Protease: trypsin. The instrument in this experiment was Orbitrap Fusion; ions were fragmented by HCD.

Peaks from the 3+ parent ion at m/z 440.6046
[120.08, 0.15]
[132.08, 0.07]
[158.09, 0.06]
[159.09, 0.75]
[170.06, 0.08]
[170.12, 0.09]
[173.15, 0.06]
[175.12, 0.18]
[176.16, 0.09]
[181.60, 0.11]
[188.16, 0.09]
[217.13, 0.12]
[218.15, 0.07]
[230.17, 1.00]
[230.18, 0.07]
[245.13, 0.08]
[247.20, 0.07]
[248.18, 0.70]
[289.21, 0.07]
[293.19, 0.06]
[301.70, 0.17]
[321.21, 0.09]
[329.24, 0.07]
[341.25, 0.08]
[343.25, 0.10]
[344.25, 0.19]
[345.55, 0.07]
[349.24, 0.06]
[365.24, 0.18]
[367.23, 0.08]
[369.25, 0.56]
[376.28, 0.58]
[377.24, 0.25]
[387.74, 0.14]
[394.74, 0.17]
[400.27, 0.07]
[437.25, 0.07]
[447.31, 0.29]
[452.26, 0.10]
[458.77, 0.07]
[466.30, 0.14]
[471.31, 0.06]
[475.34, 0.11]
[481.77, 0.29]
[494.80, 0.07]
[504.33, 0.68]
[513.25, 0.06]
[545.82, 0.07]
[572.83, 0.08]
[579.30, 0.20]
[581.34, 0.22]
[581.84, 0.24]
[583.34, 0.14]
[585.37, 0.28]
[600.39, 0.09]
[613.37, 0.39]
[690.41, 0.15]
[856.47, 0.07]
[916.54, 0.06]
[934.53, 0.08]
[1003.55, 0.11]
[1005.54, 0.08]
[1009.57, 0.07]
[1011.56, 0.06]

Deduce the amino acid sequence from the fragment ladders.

The precursor's neutral mass is 1318.792 Da, given m/z 440.6046 and charge 3+.

Take water plus a proton (19.018) as the start and read the y series from the C-terminus:
y1 376.28: +357.26 = K(+229.16)
y2 447.31: +71.03 = A
y3 504.33: +57.02 = G
y4 690.41: +186.08 = W
y6 934.53: +244.12 = a gap that could be F + P, or L/I + M
Mass difference, last y ion to MH+: 385.27 = R with the terminal +229.16

Combined: [TMT6plex]-R<244.12>WGAK[TMT6plex]. These steps give only the mass of each gap.

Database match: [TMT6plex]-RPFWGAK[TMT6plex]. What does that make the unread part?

244.12 Da is PF, whose residues add up to 244.121.
The whole peptide comes to 1318.792 Da, against 1318.792 measured.

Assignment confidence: almost certain, 98%
Fragment annotation:
230.17: cleaved tag
159.09: immonium W
504.33: y3
376.28: y1
613.37: b3-NH3
447.31: y2
120.08: immonium F
690.41: y4
466.30: b2-NH3
934.53: y6
856.47: b5-NH3
437.25: b5++